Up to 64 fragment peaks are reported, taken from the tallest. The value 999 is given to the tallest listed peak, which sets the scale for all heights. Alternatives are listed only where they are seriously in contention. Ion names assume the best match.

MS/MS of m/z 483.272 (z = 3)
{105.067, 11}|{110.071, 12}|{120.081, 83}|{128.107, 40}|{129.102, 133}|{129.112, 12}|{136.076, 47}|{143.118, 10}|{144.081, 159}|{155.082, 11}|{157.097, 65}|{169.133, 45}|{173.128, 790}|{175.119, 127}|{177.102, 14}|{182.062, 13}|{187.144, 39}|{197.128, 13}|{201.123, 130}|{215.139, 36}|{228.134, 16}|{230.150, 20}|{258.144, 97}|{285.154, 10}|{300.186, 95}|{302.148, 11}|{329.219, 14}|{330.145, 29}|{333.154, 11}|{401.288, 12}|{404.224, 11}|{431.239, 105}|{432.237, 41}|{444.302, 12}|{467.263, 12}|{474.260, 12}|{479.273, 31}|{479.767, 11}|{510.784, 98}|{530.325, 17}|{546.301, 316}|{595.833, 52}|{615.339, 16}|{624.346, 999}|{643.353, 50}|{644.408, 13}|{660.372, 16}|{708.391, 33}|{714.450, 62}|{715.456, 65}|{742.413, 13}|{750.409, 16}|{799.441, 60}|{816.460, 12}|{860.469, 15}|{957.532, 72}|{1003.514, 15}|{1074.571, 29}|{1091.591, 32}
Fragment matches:
175.119: y1
444.302: y3
660.372: y5
816.460: y7
510.784: y9^2
1091.591: y10
546.301: y10^2
595.833: y11^2
624.346: y12^2
201.123: b2
258.144: b3
643.353: y5-NH3
742.413: y6-NH3
799.441: y7-NH3
1003.514: y9-NH3
1074.571: y10-NH3
615.339: y12-H2O^2
467.263: b6-H2O
173.128: a2
230.150: a3
129.102: internal GV-CO
157.097: internal GV
228.134: internal GVA
285.154: internal GVAG
333.154: internal AGFG
120.081: Imm-F
129.112: Imm-R
Candidates:
- SIGVAGFGVSELRR, probability 99%
Mods: none; Bonds covered: 8 of 13; Species: Amycolatopsis mediterranei; Residues whose order the peaks leave open: S1-I2, G6-F7, G8-V9, S10-E11, L12-R13

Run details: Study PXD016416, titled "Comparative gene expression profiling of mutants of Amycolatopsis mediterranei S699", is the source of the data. In terms of species, the sample is from Amycolatopsis mediterranei S699. Sample conditions: material: cells. Digestion: trypsin. Instrument of acquisition: Q Exactive.